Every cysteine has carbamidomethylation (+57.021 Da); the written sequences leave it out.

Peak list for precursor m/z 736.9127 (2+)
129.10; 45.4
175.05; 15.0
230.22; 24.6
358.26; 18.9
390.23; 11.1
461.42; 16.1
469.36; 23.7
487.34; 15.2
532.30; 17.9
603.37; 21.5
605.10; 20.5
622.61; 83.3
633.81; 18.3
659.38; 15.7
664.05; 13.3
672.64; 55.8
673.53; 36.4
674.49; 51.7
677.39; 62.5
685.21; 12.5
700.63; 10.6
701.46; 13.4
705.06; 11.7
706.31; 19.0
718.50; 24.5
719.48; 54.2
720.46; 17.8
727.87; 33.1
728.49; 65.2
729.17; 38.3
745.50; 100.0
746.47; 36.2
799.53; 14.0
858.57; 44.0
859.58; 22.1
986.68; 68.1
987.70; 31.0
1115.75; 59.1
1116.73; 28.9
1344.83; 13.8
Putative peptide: KTKEQIAAAAAAGSR (prob. 99%)
Formula: C61H109N21O21 | Monoisotopic mass: 1471.8107 Da | Cleavages seen: 12 of 14 | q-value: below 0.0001 | Organism: Toxoplasma gondii | Observed mass: 1471.811 Da | Order not fixed by the main ion series: A12-S14
Labelled peaks: 745.50 [y9]; 622.61 [y13 2+]; 986.68 [y11]; 1115.75 [y12]; 674.49 [y8]; 858.57 [y10]; 746.47 [y9 13C]; 727.87 [prec-H2O 2+]; 987.70 [y11 13C]; 1116.73 [y12 13C]; 230.22 [b2]; 469.36 [b4-H2O]; 859.58 [y10 13C]; 603.37 [y7]; 358.26 [b3]; 532.30 [y6]; 461.42 [y5]; 487.34 [b4]; 175.05 [y1]; 799.53 [b7]; 1344.83 [y14]; 664.05 [y14-H2O 2+]; 390.23 [y4]; 700.63 [a6]

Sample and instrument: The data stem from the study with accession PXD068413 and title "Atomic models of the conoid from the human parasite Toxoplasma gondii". Source species: Toxoplasma gondii. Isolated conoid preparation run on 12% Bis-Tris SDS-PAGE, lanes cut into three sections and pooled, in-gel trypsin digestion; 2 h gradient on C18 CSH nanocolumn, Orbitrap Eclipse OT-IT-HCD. Digestion protease: trypsin. For these measurements the instrument was Orbitrap Eclipse. MS2 resolution: low (0.5 m/z tolerance).